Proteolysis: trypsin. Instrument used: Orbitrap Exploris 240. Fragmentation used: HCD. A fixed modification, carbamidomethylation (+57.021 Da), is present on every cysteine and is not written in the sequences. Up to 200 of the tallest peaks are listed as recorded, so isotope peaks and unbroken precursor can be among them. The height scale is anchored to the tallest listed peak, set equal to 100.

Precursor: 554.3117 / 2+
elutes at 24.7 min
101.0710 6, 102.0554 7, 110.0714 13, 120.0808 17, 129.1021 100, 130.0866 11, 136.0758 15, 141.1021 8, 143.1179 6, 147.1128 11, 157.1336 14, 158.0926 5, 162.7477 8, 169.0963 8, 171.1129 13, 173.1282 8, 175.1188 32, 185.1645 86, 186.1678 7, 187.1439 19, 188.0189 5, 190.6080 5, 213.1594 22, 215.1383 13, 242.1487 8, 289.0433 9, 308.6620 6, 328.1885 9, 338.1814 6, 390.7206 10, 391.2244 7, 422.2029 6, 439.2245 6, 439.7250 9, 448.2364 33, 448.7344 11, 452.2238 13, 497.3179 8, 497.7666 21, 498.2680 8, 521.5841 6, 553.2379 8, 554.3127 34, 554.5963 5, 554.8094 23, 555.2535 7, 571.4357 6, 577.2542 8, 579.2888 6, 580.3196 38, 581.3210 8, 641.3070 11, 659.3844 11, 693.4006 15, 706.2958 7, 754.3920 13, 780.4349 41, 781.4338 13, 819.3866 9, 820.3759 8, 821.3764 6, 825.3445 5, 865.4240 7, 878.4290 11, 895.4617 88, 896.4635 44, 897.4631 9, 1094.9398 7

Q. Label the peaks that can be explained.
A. y1 at 175.1188, y2 at 338.1814, y3 at 452.2238, y4 at 580.3196, y5 at 693.4006, y6 at 780.4349, y6^2 at 390.7206, y7 at 895.4617, y7^2 at 448.2364, y8^2 at 497.7666, b2 at 213.1594, b3 at 328.1885, y1-NH3 at 158.0926, y7-NH3 at 878.4290, y7-H2O^2 at 439.2245, y7-NH3^2 at 439.7250, a2 at 185.1645, precursor^2 at 554.3127, imm. Y at 136.0758, a2 iso1 at 186.1678, y6^2 iso1 at 391.2244, y7^2 iso1 at 448.7344, y8^2 iso1 at 498.2680, precursor^2 iso1 at 554.8094, y4 iso1 at 581.3210, y6 iso1 at 781.4338, y7 iso1 at 896.4635, y7 iso2 at 897.4631

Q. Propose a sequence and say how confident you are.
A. LVDSIKNYR (very high, 99%)

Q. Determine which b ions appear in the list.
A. b2 and b3.